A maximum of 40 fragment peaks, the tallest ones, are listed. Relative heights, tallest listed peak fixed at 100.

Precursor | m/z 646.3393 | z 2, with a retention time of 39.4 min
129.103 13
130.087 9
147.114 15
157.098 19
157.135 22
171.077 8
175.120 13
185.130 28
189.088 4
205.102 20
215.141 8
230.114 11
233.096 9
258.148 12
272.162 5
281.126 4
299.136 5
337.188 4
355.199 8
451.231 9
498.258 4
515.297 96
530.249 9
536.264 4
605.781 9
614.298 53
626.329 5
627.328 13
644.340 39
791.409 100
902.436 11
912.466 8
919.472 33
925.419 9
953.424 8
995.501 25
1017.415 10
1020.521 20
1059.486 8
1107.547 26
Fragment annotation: 175.120 = y1 +R, 515.297 = y5, 644.340 = y6 +E, 791.409 = y7 +F, 919.472 = y8 +Q, 1020.521 = y9 +T, 1107.547 = y10 +S, 185.130 = b2 +LA, 272.162 = b3 +S, 626.329 = y6-H2O, 902.436 = y8-NH3, 451.231 = y8-H2O++, 355.199 = b4-H2O, 157.135 = a2, 171.077 = internal ST-H2O, 189.088 = internal ST, 230.114 = internal TQ
Suggested sequence: LASTQFEPTAAR
Probability correct: 0.99
Competing matches: n/a
Modifications: none
Chemical formula: C56H90N16O19
Error: +5.6 ppm
Matched intensity: 61%
Bond coverage: 7 of 11
Species: Homo sapiens
Neutral mass: 1290.664 Da
Order not shown by the fragments: L1-A2, P8-A11

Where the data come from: This one is from Homo sapiens. The data were collected using HCD fragmentation.